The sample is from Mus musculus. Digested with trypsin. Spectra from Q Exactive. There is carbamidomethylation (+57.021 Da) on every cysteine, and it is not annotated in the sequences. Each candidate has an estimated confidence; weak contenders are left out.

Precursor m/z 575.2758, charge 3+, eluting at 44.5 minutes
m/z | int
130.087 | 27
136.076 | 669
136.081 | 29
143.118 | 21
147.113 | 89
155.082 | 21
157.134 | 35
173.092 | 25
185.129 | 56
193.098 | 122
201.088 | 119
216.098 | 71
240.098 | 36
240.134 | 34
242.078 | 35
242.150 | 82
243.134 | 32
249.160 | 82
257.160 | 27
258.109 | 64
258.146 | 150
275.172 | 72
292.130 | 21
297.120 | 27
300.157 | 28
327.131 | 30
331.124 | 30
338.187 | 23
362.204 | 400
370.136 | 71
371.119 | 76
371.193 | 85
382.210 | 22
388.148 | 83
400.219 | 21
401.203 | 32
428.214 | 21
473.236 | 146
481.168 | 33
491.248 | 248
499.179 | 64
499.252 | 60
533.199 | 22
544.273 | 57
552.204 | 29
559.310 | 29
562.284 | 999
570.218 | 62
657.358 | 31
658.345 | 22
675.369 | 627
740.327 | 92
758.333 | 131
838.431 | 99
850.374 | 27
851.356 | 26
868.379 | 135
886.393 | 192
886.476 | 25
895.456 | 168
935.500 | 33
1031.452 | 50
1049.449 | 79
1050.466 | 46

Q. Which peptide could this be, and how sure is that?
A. AGLEQGSDAGYLAESQK
Probability: 0.99

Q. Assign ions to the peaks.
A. y1-17 130.087, imm. Y 136.076, y1 147.113, LA-28 internal 157.134, y3-17(2+) 173.092, LA internal 185.129, AE internal 201.088, SQ internal 216.098, EQ-18 internal 240.098, b3 242.150, LE internal 243.134, y2-18 257.160, EQ internal 258.109, y2-17 258.146, y2 275.172, AGY internal 292.130, GLE internal 300.157, GSDA internal 331.124, y6(2+) 338.187, y3 362.204, b4 371.193, QGSD internal 388.148, LAES internal 401.203, GLEQ internal 428.214, y4-18 473.236, y4 491.248, b5 499.252, y5-18 544.273, y5 562.284, y6-18 657.358, y6-17 658.345, y6 675.369, b8-18 740.327, b8 758.333, y7 838.431, b10-18 868.379, b10 886.393, y8 895.456, b11-18 1031.452, b11 1049.449